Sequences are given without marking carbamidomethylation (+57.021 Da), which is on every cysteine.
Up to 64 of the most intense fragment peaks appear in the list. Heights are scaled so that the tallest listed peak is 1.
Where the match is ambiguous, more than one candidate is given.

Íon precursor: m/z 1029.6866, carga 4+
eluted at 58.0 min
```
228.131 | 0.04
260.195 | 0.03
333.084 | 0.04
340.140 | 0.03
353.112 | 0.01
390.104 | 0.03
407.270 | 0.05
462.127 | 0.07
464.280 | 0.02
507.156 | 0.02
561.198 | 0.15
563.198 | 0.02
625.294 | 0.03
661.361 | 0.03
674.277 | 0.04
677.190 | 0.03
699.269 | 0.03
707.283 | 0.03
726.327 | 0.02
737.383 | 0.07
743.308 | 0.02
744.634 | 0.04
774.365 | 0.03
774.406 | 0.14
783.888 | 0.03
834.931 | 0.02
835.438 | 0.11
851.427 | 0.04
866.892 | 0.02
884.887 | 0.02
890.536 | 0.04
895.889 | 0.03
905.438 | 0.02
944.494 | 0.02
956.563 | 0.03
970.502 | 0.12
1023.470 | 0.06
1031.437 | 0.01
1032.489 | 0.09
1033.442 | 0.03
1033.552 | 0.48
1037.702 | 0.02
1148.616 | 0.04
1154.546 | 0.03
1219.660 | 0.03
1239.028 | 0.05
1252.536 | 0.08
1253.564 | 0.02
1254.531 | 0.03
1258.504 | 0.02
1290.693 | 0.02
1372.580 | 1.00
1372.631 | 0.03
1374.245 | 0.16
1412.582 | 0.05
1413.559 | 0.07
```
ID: DGCEVINNEDSEWKLDESEVQNLCNDGDNGSEGFIK
Match probability: 90%
Monoisotopic mass: 4114.7280 Da
Precursor mass error: -2.6 ppm
Backbone bonds with an ion: 13 of 35
Observed mass: 4114.717 Da
Order not fixed by the main ion series: D1-C3, N7-Q21, N22-L23, N25-D26, G27-D28, G30-E32, I35-K36
Ions assigned:
- y_2, 260.195
- b_3, 333.084
- internal CND, 390.104
- y_3, 407.270
- b_4, 462.127
- y_4, 464.280
- b_5, 561.198
- b_6, 674.277
- y_7, 737.383
- y_8, 851.427
- y_10, 1023.470
- y_19-NH3++, 1033.442
- b_21++, 1239.028
- y_12, 1252.536
- prec+++, 1372.580
- y_13, 1412.582

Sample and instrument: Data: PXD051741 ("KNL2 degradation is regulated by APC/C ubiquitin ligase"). The origin of the sample is Arabidopsis thaliana. Recorded for this sample: extract: IgG bead affinity purification, in-gel tryptic digest. Proteolysis was carried out with trypsin. For these measurements the instrument was maXis.